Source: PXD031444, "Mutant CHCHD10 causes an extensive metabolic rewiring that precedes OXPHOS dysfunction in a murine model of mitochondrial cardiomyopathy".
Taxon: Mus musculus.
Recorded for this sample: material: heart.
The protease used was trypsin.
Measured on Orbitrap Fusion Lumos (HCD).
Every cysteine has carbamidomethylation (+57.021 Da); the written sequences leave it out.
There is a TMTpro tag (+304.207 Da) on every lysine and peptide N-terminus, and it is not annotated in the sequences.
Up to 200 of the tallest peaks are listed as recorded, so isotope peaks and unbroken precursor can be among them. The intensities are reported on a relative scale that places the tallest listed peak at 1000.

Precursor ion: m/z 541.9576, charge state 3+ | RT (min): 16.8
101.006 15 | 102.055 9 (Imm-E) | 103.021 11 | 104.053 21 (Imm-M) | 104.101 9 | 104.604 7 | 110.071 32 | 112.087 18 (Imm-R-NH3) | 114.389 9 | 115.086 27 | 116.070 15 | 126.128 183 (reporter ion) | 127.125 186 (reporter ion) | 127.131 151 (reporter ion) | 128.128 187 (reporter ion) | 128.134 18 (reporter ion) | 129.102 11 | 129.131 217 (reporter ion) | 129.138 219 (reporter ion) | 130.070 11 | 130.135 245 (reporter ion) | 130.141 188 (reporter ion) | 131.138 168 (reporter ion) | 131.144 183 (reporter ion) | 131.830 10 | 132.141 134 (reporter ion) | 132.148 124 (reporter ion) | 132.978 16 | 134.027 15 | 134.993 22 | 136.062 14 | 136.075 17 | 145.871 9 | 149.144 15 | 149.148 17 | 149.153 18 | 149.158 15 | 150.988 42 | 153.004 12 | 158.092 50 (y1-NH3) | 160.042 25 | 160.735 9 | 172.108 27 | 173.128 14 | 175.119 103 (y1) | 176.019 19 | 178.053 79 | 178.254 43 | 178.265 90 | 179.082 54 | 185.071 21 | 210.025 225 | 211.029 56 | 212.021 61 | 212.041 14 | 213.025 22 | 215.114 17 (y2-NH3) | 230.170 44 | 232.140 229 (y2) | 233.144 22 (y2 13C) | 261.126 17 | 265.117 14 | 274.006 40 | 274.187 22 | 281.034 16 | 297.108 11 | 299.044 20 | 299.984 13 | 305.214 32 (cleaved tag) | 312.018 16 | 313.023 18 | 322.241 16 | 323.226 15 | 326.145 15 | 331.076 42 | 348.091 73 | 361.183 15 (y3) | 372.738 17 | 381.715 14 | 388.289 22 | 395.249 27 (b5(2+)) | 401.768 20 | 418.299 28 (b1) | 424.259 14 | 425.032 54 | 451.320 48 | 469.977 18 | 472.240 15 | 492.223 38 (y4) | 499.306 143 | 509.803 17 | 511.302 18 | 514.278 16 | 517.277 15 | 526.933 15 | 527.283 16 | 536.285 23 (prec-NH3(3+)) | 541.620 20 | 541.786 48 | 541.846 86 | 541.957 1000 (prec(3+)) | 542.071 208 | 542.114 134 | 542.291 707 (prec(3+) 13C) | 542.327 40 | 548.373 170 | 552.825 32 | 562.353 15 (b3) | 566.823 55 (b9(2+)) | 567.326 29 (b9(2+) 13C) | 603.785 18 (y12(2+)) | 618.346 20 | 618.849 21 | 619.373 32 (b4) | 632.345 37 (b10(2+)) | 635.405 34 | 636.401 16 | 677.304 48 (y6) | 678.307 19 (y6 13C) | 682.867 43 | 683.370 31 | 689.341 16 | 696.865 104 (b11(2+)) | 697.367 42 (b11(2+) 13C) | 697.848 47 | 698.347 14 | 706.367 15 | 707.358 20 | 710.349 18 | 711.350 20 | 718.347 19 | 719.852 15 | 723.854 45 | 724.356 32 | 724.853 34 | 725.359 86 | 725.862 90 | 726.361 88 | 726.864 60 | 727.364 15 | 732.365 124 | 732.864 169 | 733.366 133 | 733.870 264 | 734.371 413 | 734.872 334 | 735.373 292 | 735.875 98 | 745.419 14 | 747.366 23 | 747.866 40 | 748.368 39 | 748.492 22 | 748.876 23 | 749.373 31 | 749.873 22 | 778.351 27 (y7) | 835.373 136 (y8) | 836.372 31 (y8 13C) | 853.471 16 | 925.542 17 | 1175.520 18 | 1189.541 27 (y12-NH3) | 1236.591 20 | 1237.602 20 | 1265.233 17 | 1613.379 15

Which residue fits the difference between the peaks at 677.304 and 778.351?
Between the peaks lies a gap of 101.047, matching threonine (T), for which the residue mass is 101.048.

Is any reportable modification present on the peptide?
Yes - methylation on R5.

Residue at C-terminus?
R (arginine).

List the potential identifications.
LGSGR[+14.0157]GTGQMEGR (prob. 90%)

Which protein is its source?
Ras GTPase-activating protein-binding protein 2 (G3bp2, P97379), residues 464 to 476.